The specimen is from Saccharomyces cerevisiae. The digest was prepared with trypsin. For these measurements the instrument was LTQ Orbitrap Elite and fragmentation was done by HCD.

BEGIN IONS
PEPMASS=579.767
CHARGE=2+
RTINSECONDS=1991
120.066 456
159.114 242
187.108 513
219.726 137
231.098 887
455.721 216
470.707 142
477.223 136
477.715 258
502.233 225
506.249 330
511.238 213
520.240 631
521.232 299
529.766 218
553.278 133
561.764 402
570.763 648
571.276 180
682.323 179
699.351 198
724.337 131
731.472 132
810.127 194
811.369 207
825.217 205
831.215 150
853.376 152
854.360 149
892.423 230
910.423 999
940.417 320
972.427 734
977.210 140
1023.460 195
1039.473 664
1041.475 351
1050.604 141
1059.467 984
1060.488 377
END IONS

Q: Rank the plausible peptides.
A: VSTQHEK[Succinyl]ET
ID confidence: very high, 99%

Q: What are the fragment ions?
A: y_1 (120.07), a_2 (159.11), b_2 (187.11), y_2-H2O (231.10), b_7^2 (455.72), y_3 (477.22), y_7-H2O^2 (477.72), b_8-H2O^2 (511.24), b_8^2 (520.24), y_8-H2O^2 (521.23), b_5 (553.28), p-H2O^2 (570.76), b_6 (682.32), y_6-H2O (853.38), y_6-NH3 (854.36), b_7-H2O (892.42), b_7 (910.42), y_7 (972.43), b_8 (1039.47), y_8 (1059.47)

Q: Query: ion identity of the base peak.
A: The ion observed at m/z 910.423 is b_7. It represents the first 7 residues (VSTQHEK), charge 1+.

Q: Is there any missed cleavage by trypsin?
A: No, none.

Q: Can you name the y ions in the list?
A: y1, y3, y7 and y8.